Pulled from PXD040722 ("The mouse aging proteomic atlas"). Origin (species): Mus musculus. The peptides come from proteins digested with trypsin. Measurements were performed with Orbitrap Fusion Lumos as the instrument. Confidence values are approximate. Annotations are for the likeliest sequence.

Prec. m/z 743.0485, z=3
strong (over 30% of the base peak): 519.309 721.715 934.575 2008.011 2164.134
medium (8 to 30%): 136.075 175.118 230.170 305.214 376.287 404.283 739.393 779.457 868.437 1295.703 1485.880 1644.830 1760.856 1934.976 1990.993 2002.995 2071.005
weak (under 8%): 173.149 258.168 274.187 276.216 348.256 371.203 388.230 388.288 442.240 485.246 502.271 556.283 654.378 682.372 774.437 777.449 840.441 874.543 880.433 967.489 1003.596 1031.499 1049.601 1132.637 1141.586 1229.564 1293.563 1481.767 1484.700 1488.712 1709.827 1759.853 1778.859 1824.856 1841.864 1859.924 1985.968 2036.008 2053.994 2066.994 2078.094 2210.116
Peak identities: imm Y (136.075) | y1 (175.118) | y2 (274.187) | intact tag (305.214) | y3-NH3 (371.203) | a1 (376.287) | y3 (388.230) | b1 (404.283) | y4-NH3 (485.246) | y4 (502.271) | b2 (519.309) | a3 (654.378) | b3 (682.372) | prec-CH4SO+++ (721.715) | b4 (739.393) | a5 (840.441) | b5 (868.437) | y5 (934.575) | b6 (1031.499) | y6 (1049.601) | y7-CH4SO (1132.637) | b8-CH4SO (1229.564) | b8 (1293.563) | y8-CH4SO (1295.703) | y10-CH4SO (1481.767) | y11-CH4SO (1644.830) | y12-CH4SO (1759.853) | b12-NH3 (2036.008)
Possible sequences:
1. (tmtpro)-VDYGEYM(ox)DK(tmtpro)NNVR, probability 0.99
PTMs: a TMTpro tag on the N-terminus, oxidation on M7 and a TMTpro tag on K9
Chemical formula: C84[13C]14H153N21[15N]4O31S
Theoretical neutral mass: 2226.1236 Da
Intensity explained: 47%
Bonds covered: 12 of 12
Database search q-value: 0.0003
Protein's organism: Mus musculus
Measured neutral mass: 2226.124 Da
Order not fixed by the main ion series: none